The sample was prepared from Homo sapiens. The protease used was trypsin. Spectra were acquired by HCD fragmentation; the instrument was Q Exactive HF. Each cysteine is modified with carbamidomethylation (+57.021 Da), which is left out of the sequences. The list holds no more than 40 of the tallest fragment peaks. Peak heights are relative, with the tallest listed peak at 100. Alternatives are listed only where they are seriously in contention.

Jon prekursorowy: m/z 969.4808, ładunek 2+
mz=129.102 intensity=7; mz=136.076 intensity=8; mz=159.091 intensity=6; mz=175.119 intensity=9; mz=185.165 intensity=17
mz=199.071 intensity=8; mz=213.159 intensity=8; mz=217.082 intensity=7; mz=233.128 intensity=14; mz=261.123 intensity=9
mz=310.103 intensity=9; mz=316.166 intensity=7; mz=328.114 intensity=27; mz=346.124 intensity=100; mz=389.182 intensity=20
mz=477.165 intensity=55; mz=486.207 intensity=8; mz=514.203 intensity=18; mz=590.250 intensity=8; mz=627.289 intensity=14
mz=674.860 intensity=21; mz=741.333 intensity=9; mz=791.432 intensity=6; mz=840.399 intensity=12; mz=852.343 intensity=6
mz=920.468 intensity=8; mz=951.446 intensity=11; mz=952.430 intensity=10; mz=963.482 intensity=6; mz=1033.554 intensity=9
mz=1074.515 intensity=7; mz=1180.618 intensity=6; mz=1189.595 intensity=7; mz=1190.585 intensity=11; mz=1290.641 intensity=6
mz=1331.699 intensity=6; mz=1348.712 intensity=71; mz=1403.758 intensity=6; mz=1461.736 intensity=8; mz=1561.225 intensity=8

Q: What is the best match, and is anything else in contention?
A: [Acetyl]-SSEMLPAFIETSNVDKK (confidence 99%)

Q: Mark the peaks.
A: 346.124 b3, 1348.712 y12, 477.165 b4, 328.114 b3-H2O, 674.860 y12^2+, 1033.554 y9, 590.250 b5, 920.468 y8, 199.071 b2-H2O, 217.082 b2, 316.166 int PAF, 129.102 y1-H2O, 1180.618 y10, 791.432 y7